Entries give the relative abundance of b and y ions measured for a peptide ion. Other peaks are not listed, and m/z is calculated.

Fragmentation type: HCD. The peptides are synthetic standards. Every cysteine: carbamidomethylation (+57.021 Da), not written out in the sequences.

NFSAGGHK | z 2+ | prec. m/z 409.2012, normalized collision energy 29
147.113 : 60 "y1"; 235.130 : 40 "y5++"; 262.119 : 190 "b2"; 278.646 : 30 "y6++"; 284.172 : 70 "y2"; 336.148 : 70 "b7++"; 349.151 : 20 "b3"; 352.180 : 110 "y7++"; 398.215 : 160 "y4"; 469.252 : 290 "y5"
556.284 : 999 "y6"; 703.352 : 90 "y7"

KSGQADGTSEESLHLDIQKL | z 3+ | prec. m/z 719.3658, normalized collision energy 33
132.102 : 159 "y1"; 216.134 : 91 "b2"; 260.197 : 704 "y2"; 273.156 : 23 "b3"; 388.255 : 68 "y3"; 401.214 : 45 "b4"; 433.758 : 159 "y7++"; 472.251 : 136 "b5"; 501.340 : 91 "y4"; 533.816 : 23 "y9++"
545.736 : 45 "b11++"; 587.278 : 318 "b6"; 598.338 : 45 "y10++"; 616.366 : 114 "y5"; 644.300 : 45 "b7"; 714.323 : 363 "b14++"; 729.451 : 114 "y6"; 745.348 : 68 "b8"; 770.866 : 114 "b15++"; 785.410 : 91 "y14++"
828.379 : 999 "b16++"; 832.380 : 45 "b9"; 842.923 : 45 "y15++"; 866.509 : 159 "y7"; 878.442 : 45 "y16++"; 884.921 : 318 "b17++"; 948.950 : 272 "b18++"; 961.422 : 68 "b10"; 970.982 : 23 "y18++"; 1014.498 : 45 "y19++"
1066.625 : 23 "y9"; 1090.465 : 45 "b11"; 1177.497 : 45 "b12"; 1290.581 : 114 "b13"

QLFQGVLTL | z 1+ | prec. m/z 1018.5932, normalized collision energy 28
233.150 : 83 "y2"; 242.150 : 350 "b2"; 346.234 : 67 "y3"; 389.218 : 583 "b3"; 502.324 : 67 "y5"; 517.277 : 316 "b4"; 574.298 : 383 "b5"; 630.382 : 333 "y6"; 673.367 : 999 "b6"; 786.451 : 516 "b7"
887.499 : 266 "b8"

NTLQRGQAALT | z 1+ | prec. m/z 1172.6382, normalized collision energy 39
216.098 : 999 "b2"; 329.182 : 440 "b3"; 457.241 : 120 "b4"; 613.342 : 490 "b5"; 670.363 : 360 "b6"; 716.405 : 140 "y7"; 798.422 : 90 "b7"; 869.459 : 120 "b8"; 940.496 : 220 "b9"; 957.548 : 110 "y9"
1053.580 : 210 "b10"

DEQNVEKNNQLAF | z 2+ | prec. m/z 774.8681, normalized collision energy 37
166.086 : 999 "y1"; 237.123 : 569 "y2"; 245.077 : 989 "b2"; 350.207 : 40 "y3"; 373.135 : 589 "b3"; 487.178 : 709 "b4"; 536.239 : 320 "b9++"; 586.247 : 599 "b5"; 600.268 : 280 "b10++"; 692.329 : 80 "b12++"
715.289 : 150 "b6"; 834.447 : 80 "y7"; 843.384 : 60 "b7"; 957.427 : 210 "b8"; 963.489 : 90 "y8"; 1071.470 : 250 "b9"; 1199.529 : 130 "b10"

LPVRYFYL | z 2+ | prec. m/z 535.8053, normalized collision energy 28
132.102 : 999 "y1"; 211.144 : 80 "b2"; 295.165 : 599 "y2"; 388.726 : 70 "b6++"; 466.314 : 100 "b4"; 470.258 : 80 "b7++"; 479.263 : 889 "y7++"; 629.377 : 80 "b5"; 761.398 : 160 "y5"; 776.445 : 969 "b6"
860.466 : 400 "y6"; 939.509 : 999 "b7"; 957.519 : 749 "y7"

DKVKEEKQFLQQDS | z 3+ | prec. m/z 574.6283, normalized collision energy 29
106.050 : 999 "y1"; 221.077 : 979 "y2"; 244.129 : 450 "b2"; 343.198 : 370 "b3"; 349.135 : 240 "y3"; 429.240 : 80 "b7++"; 471.293 : 120 "b4"; 477.194 : 60 "y4"; 493.269 : 170 "b8++"; 566.803 : 759 "b9++"
590.278 : 30 "y5"; 600.335 : 120 "b5"; 623.346 : 579 "b10++"; 687.375 : 519 "b11++"; 729.378 : 170 "b6"; 751.404 : 150 "b12++"; 808.918 : 120 "b13++"; 857.473 : 90 "b7"; 985.531 : 60 "b8"; 1132.600 : 60 "b9"

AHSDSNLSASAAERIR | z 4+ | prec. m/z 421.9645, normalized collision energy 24
175.119 : 20 "y1"; 209.103 : 60 "b2"; 288.203 : 10 "y2"; 306.622 : 10 "b6++"; 320.846 : 10 "y9+++"; 358.214 : 40 "y6++"; 363.164 : 20 "b7++"; 401.730 : 260 "y7++"; 411.162 : 20 "b4"; 437.249 : 639 "y8++"
480.765 : 999 "y9++"; 498.194 : 40 "b5"; 537.307 : 90 "y10++"; 612.237 : 340 "b6"; 725.321 : 60 "b7"

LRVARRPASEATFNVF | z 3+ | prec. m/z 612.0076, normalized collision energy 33
166.086 : 240 "y1"; 265.155 : 80 "y2"; 270.192 : 10 "b2"; 376.754 : 20 "b6++"; 568.836 : 40 "b10++"; 604.355 : 30 "b11++"; 654.878 : 60 "b12++"; 728.413 : 260 "b13++"; 785.434 : 999 "b14++"; 834.968 : 70 "b15++"

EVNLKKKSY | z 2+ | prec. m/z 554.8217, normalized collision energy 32
182.081 : 519 "y1"; 229.118 : 340 "b2"; 269.113 : 879 "y2"; 343.161 : 619 "b3"; 383.745 : 110 "y6++"; 397.208 : 470 "y3"; 420.769 : 310 "b7++"; 440.766 : 999 "y7++"; 456.245 : 130 "b4"; 464.285 : 879 "b8++"
490.300 : 480 "y8++"; 525.303 : 639 "y4"; 653.398 : 799 "y5"; 712.435 : 100 "b6"; 766.482 : 370 "y6"; 880.525 : 799 "y7"; 927.562 : 140 "b8"

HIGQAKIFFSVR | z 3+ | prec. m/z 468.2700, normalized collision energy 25
175.119 : 62 "y1"; 251.150 : 312 "b2"; 318.185 : 125 "b6++"; 361.219 : 125 "y3"; 374.727 : 437 "b7++"; 436.230 : 125 "b4"; 448.261 : 125 "b8++"; 448.771 : 62 "y7++"; 507.267 : 437 "b5"; 508.288 : 500 "y4"
576.830 : 749 "y10++"; 633.372 : 375 "y11++"; 635.362 : 312 "b6"; 655.356 : 999 "y5"; 768.440 : 375 "y6"

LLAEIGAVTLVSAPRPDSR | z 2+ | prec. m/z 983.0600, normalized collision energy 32
175.119 : 90 "y1"; 227.175 : 100 "b2"; 262.151 : 999 "y2"; 298.213 : 70 "b3"; 427.255 : 150 "b4"; 474.231 : 80 "y4"; 540.339 : 20 "b5"; 597.361 : 20 "b6"; 649.365 : 40 "y12++"; 668.398 : 40 "b7"
684.883 : 40 "y13++"; 713.394 : 60 "y14++"; 727.385 : 40 "y6"; 767.466 : 20 "b8"; 769.936 : 200 "y15++"; 798.422 : 30 "y7"; 834.457 : 50 "y16++"; 869.976 : 90 "y17++"; 885.454 : 60 "y8"; 926.518 : 20 "y18++"
984.522 : 50 "y9"; 1097.606 : 30 "y10"; 1198.654 : 90 "y11"; 1297.722 : 40 "y12"; 1368.759 : 30 "y13"; 1425.781 : 90 "y14"; 1491.889 : 40 "b15"; 1538.865 : 20 "y15"; 1703.969 : 509 "b17"

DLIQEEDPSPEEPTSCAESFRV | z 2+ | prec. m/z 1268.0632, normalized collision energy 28
229.118 : 310 "b2"; 274.187 : 210 "y2"; 342.202 : 340 "b3"; 421.256 : 120 "y3"; 470.261 : 240 "b4"; 508.288 : 330 "y4"; 599.304 : 320 "b5"; 637.330 : 140 "y5"; 708.367 : 140 "y6"; 728.346 : 210 "b6"
754.838 : 170 "y13++"; 798.354 : 30 "y14++"; 843.373 : 300 "b7"; 846.880 : 260 "y15++"; 868.398 : 170 "y7"; 904.394 : 60 "y16++"; 940.426 : 30 "b8"; 955.430 : 160 "y8"; 968.915 : 20 "y17++"; 1027.458 : 190 "b9"
1033.436 : 30 "y18++"; 1056.478 : 40 "y9"; 1097.466 : 120 "y19++"; 1124.511 : 20 "b10"; 1153.531 : 999 "y10"; 1154.008 : 30 "y20++"; 1253.553 : 40 "b11"; 1282.573 : 200 "y11"; 1382.596 : 50 "b12"; 1508.669 : 190 "y13"
1692.753 : 60 "y15"